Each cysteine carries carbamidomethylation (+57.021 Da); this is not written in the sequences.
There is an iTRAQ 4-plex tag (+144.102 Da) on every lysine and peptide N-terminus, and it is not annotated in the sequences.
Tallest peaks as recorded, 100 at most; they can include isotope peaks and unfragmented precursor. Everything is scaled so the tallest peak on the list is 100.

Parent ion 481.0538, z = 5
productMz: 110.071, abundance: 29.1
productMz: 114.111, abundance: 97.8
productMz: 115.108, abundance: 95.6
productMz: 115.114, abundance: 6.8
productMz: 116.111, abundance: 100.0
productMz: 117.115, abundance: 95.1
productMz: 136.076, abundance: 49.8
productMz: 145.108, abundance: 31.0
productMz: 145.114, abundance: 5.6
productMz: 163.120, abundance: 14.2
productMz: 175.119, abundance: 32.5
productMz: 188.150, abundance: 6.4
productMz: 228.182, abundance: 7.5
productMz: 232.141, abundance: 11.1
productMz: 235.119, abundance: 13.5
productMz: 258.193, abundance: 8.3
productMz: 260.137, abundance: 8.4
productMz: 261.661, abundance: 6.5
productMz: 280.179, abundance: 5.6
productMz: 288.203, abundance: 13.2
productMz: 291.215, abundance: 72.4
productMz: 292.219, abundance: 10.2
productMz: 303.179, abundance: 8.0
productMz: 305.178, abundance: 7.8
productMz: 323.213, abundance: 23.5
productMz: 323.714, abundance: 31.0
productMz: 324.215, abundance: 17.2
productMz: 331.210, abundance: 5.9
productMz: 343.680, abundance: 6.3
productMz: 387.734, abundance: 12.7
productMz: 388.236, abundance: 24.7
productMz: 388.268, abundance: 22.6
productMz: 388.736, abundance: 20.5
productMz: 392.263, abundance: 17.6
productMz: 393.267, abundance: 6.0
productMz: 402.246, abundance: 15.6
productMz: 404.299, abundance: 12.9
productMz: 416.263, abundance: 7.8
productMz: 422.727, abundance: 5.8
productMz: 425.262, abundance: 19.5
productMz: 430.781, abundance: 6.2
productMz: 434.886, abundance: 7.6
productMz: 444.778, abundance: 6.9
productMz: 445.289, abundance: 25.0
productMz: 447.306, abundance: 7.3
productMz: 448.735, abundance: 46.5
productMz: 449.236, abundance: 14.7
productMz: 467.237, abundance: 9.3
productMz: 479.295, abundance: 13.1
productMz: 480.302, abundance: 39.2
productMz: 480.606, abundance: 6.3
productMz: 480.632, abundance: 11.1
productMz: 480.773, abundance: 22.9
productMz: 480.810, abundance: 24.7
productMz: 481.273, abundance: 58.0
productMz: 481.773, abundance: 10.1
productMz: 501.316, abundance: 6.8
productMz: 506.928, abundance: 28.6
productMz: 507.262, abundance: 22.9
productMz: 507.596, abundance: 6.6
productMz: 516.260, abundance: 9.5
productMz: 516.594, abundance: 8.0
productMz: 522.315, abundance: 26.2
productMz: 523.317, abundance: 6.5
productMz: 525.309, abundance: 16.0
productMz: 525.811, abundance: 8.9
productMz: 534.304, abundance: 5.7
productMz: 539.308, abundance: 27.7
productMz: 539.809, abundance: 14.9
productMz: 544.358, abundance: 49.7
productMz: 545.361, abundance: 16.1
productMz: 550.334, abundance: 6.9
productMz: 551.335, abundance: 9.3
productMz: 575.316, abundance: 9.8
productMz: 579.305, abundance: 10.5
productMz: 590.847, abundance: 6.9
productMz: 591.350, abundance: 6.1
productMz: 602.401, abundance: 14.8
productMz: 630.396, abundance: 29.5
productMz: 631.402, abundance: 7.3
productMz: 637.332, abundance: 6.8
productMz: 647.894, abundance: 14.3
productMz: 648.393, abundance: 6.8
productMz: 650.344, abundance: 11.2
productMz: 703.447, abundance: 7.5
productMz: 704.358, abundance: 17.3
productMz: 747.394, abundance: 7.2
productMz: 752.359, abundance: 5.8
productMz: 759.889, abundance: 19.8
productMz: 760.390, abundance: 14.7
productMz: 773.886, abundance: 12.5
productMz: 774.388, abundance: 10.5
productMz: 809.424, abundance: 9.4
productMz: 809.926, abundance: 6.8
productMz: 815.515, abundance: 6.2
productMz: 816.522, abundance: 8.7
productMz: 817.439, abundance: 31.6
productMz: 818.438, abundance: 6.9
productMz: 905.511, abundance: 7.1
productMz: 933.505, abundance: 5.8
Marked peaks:
- 175.119: y1
- 288.203: y2
- 425.262: y3
- 522.315: y4
- 261.661: y4²⁺
- 232.141: b1
- 434.886: b9³⁺
- 467.237: b10³⁺
- 773.886: b11²⁺
- 516.260: b11³⁺
- 110.071: imm. H
- 136.076: imm. Y
- 145.108: whole tag
- 114.111: reporter
- 115.108: reporter
- 115.114: reporter
- 116.111: reporter
- 117.115: reporter
- 516.594: b11³⁺ isotope
- 523.317: y4 isotope
- 774.388: b11²⁺ isotope
Candidate peptides:
#1 SRHEEHERPPFVAYPHLR (99%)
PTMs: only the fixed ones
Explained intensity: 36%
Bond coverage: 8 of 17
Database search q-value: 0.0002
Protein match: Cytochrome c oxidase subunit 6A1, mitochondrial (Cox6a1, P43024)
Location: 63-80
Precursor neutral mass: 2400.233 Da
Residues the ladder does not order: R2-P9, V12-Y14

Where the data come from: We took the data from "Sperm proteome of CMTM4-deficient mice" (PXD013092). The biological source of the sample is Mus musculus. The sample: material: sperm; itraq mix: Cmtm4 knockout and wild type. enzyme=trypsin. Acquired on Q Exactive.